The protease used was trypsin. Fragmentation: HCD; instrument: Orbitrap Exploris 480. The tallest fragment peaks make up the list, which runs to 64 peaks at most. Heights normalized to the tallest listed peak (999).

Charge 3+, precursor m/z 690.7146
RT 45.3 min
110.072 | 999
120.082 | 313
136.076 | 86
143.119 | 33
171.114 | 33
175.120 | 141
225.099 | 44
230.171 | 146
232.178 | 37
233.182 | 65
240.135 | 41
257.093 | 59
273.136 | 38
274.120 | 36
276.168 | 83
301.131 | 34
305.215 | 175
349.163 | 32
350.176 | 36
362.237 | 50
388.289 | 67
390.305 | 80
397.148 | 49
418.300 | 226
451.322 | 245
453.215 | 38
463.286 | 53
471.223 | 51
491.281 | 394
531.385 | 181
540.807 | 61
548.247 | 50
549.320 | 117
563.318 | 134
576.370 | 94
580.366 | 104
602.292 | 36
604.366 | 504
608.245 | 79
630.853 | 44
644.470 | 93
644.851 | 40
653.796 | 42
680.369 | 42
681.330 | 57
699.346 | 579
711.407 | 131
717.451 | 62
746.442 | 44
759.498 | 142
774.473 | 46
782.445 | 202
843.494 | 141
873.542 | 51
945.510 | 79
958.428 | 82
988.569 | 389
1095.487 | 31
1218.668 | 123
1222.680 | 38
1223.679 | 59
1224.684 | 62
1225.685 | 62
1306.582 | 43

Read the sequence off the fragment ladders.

The precursor at m/z 690.7146, charge 3+, has a neutral mass of 2069.122 Da.

With water plus a proton (19.018) as the starting point, the y ladder from the C-terminus reads:
y1 451.322: +432.304 = K(+304.21)
y2 580.366: +129.044 = E
y3 711.407: +131.041 = M
y4 782.445: +71.038 = A
y5 945.510: +163.065 = Y
Delta mass, final y ion to intact peptide (MH+): 1124.62 = a gap, not read here

The b series goes from the N-terminus, and its starting value is a proton (1.007):
b1 418.300: +417.293 = L/I with the terminal +304.21
b2 531.385: +113.085 = L/I
b3 644.470: +113.085 = L/I
b4 759.498: +115.028 = D
b5 873.542: +114.044 = N
b6 988.569: +115.027 = D

Joining the ladders at b 988.569 and y 945.510: 137.06 = H

The matched peptide reads (+304.21)-ILLDNDHYAMEK(+304.21) and has a calculated mass of 2069.111 Da. The masses do not tell L from I, so that choice is not read from the ladders.

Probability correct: 99%
Fragment assignments:
110.072: immonium H
136.076: immonium Y
273.136: internal HY-CO
301.131: internal HY
305.215: whole tag
390.305: a(1)
418.300: b(1)
451.322: y(1)
531.385: b(2)
563.318: b(7)^2
580.366: y(2)
644.470: b(3)
644.851: b(8)^2
680.369: b(9)^2
711.407: y(3)
759.498: b(4)
782.445: y(4)
873.542: b(5)
945.510: y(5)
988.569: b(6)